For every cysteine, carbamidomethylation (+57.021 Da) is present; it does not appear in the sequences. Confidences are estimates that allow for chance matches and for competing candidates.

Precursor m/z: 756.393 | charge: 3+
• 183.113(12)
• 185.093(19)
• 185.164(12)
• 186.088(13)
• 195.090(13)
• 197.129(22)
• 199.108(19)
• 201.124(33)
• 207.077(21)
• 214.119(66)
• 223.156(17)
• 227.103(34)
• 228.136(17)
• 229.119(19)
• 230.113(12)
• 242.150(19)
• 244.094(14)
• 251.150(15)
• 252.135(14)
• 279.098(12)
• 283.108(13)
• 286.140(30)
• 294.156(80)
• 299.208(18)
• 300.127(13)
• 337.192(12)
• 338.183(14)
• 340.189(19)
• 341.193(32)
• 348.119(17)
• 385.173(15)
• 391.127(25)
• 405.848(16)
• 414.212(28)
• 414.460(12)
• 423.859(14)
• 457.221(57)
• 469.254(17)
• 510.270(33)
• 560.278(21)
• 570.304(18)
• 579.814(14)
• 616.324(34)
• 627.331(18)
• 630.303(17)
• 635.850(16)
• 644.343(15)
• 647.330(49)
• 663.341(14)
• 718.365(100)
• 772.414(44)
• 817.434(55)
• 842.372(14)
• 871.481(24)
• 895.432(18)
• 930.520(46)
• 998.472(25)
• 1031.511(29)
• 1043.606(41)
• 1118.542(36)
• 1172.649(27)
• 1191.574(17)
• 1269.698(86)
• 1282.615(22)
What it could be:
1) (carb)-IHYIGQNEPELLVAHAYTR | 85%
PTMs: carbamylation on the N-terminus | Theoretical neutral mass: 2266.1495 Da | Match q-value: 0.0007 | Protein match: Heme oxygenase 2 (HMOX2, P30519) | Residues: 138-156 | Taxon: Homo sapiens | Measured neutral mass: 2266.157 Da
Annotation: 294.156 b(2), 340.189 internal PEL, 414.212 internal HYI, 457.221 b(3), 510.270 y(4), 570.304 b(4), 627.331 b(5), 630.303 y(5)-NH3, 647.330 y(5), 718.365 y(6), 817.434 y(7), 930.520 y(8), 998.472 b(8), 1043.606 y(9), 1172.649 y(10), 1269.698 y(11)

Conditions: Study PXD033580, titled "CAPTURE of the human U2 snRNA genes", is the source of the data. The analysed material came from Homo sapiens. Sample conditions: strain: HEK293 stably expressing dCas9BAP and BirA; material: crosslinked chromatin; treatment: no guide (dCas9 alone); extract: streptavidin pull-down of biotinylated dCas9 (CAPTURE). Digestion: trypsin. Setup: Q Exactive, HCD.